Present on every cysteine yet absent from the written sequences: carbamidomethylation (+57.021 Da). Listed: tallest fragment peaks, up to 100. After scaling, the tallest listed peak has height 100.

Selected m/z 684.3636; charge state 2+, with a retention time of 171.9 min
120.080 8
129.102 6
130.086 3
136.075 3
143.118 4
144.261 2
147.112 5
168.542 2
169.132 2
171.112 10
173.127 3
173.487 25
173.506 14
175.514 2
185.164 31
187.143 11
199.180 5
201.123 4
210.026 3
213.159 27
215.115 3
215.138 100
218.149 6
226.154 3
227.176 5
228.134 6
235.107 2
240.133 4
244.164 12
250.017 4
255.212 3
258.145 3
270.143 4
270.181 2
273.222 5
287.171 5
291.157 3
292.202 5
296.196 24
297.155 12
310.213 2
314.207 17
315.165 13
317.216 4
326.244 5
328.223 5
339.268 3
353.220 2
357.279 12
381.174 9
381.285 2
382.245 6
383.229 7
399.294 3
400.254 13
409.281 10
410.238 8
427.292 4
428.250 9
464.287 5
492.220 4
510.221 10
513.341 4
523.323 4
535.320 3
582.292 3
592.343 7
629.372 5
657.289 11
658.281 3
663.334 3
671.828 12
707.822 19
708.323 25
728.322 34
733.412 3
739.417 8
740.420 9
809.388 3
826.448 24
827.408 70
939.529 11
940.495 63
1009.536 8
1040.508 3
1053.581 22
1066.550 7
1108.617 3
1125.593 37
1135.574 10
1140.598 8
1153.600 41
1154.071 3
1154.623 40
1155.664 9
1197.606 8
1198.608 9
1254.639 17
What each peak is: 215.138 y2 +PV, 510.221 y5 +E[+21.9819]GS, 657.289 y6 +F, 728.322 y7 +A, 1140.598 y11, 1197.606 y12 +G, 1254.639 y13 +G, 171.112 b2 +LG, 228.134 b3 +G, 315.165 b4 +S, 428.250 b5 +L, 1009.536 b10, 1066.550 b11 +G, 1153.600 b12 +S, 809.388 y8-18, 297.155 b4-18, 410.238 b5-18, 523.323 b6-18, 1135.574 b12-18, 143.118 a2, 287.171 a4, 400.254 a5, 1125.593 a12, 240.133 GSL-18 internal, 258.145 GSL internal, 296.196 SLI-18 internal, 314.207 SLI internal, 326.244 LIV internal, 120.080 F immonium, 1198.608 y12 isotope
Putative peptide: LGGSLIVAFEGSPV and a sodium ion in place of a proton (+21.982 Da), position not fixed by the fragments 0.90
Protein match: Destrin (Dstn, Q9R0P5); Observed mass: 1366.713 Da

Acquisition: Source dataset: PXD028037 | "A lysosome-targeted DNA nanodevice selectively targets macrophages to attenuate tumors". Species: Mus musculus. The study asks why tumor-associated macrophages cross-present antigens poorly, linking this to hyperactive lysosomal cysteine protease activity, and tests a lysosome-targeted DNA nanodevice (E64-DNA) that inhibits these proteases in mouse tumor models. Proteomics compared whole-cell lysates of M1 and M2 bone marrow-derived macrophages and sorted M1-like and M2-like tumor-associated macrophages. Cells lysed in 4% sodium deoxycholate, reduced with DTT, alkylated with iodoacetamide, trypsin digested overnight, SDC removed by TFA precipitation, desalted on Oasis HLB µElution plate; LC-MS/MS on Orbitrap Fusion Lumos. Digested with trypsin. MS2 spectra: HCD, acquired on Orbitrap Fusion Lumos.